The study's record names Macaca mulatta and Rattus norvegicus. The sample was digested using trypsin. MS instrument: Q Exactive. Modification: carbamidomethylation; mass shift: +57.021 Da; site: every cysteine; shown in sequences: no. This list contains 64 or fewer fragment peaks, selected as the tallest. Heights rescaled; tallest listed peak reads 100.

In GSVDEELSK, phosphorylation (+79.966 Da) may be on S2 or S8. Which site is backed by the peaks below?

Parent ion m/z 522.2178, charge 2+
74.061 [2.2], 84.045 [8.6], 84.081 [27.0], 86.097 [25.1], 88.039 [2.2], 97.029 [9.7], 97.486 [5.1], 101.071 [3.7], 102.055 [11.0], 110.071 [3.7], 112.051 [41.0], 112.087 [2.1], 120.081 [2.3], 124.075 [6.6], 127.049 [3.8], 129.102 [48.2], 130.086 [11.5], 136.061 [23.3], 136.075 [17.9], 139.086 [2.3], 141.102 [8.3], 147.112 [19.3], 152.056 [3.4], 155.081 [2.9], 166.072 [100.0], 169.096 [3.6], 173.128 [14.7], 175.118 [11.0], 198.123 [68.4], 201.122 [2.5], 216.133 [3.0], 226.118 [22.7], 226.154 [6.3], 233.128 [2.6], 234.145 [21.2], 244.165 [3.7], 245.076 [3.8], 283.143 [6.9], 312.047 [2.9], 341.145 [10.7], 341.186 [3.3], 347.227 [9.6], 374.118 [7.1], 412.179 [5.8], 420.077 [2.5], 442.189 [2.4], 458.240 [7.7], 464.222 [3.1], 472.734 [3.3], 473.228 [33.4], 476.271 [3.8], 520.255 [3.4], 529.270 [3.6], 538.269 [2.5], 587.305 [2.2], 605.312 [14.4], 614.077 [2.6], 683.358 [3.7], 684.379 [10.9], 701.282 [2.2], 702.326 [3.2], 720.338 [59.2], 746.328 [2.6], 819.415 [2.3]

The evidence from y(2) at 234.145, y(5) at 605.312 and y(6) at 720.338 fits S2 and not S8. Site assignment: S2 (GS[Phospho]VDEELSK).

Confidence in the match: 0.99
Annotated peaks: 147.112 (y(1) +K); 234.145 (y(2) +S); 347.227 (y(3) +L); 476.271 (y(4) +E); 605.312 (y(5) +E); 720.338 (y(6) +D); 129.102 (y(1)-H2O); 130.086 (y(1)-NH3); 216.133 (y(2)-H2O); 587.305 (y(5)-H2O); 702.326 (y(6)-H2O); 127.049 (b(2)-H3PO4); 226.118 (b(3)-H3PO4); 341.145 (b(4)-H3PO4); 473.228 (precursor-H3PO4²⁺); 374.118 (int. DEE); 84.045 (immonium E-H2O); 84.081 (immonium K-NH3); 86.097 (immonium L/I); 88.039 (immonium D); 102.055 (immonium E)